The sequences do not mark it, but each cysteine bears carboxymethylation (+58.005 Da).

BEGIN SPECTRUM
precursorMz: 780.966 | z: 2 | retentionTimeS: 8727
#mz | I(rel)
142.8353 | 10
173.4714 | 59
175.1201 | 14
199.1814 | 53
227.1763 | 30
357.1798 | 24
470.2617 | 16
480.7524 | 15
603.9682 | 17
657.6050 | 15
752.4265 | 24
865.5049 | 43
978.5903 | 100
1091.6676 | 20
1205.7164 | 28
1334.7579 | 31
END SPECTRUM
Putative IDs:
* ILENILLDLLYTK - 0.99
PTMs: none
Calculated mass: 1559.9174 Da
Explained intensity: 74%
Bonds covered: 6 of 12
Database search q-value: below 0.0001
Measured neutral mass: 1559.917 Da
Stretches of unproven order: D8-K13
Matched peaks: 978.5903 is y8, 199.1814 is a2, 865.5049 is y7, 1334.7579 is y11, 227.1763 is b2, 1205.7164 is y10, 357.1798 is int LEN, 752.4265 is y6, 1091.6676 is y9, 470.2617 is b4

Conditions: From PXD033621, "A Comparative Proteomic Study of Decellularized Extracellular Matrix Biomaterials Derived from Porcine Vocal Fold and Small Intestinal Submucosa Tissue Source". The specimen is from Sus scrofa. The sample: material: vocal fold; treatment: decellularized. Proteolytic enzyme: trypsin. Spectra were acquired on Orbitrap Fusion.